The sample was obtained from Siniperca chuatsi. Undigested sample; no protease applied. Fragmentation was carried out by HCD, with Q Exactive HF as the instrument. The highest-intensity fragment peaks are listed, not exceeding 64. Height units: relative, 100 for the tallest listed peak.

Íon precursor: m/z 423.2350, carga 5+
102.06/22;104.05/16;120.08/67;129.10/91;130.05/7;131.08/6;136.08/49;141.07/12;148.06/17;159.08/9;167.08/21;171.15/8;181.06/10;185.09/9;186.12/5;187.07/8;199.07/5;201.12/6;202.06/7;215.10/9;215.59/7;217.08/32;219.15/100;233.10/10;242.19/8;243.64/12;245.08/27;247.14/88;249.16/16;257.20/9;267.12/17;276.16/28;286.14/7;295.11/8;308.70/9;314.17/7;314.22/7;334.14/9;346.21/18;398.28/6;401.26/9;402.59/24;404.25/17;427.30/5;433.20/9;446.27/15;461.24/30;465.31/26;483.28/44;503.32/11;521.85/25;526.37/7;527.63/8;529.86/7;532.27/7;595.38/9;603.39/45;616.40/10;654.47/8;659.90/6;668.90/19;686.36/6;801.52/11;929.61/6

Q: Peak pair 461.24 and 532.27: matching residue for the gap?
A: Gap of 71.03 observed, consistent with residue mass 71.04 for alanine (A).

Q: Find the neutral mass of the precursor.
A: 2111.139 Da [(m/z − 1.00728) × 5].

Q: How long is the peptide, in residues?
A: Residue count: 18.

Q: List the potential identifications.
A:
#1 FVVDADEMYLKGKLVKKE [0.99]

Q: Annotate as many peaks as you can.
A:
immonium E	102.06
immonium M	104.05
immonium F	120.08
y1-H2O	130.05
immonium Y	136.08
y1	148.06
int DA-CO	159.08
int KG	186.12
int DA	187.07
int VD	215.10
int DE-CO	217.08
a2	219.15
int LK	242.19
int DE	245.08
b2	247.14
int KK	257.20
int MY-CO	267.12
y2	276.16
int VDA	286.14
int MY	295.11
y5(2+)	308.70
int VVD	314.17
int KGK	314.22
b3	346.21
int GKLV	398.28
y7(2+)	401.26
y10(3+)	402.59
y3	404.25
int LKGK	427.30
y11(3+)	446.27
b4	461.24
y8(2+)	465.31
y4	503.32
y9(2+)	521.85
y13(3+)	527.63
b5	532.27
y10(2+)	603.39
y5	616.40
y11-H2O(2+)	659.90
y11(2+)	668.90
y7	801.52
y8	929.61

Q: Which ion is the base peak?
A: m/z 219.15 is labelled a2, which refers to the first 2 residues (FV), charge 1+, minus CO.

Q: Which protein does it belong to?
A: Fast skeletal muscle myosin heavy chain isoform 2 (G0YU49), residues 39 to 56 (not unique: other genes encoding it, 3).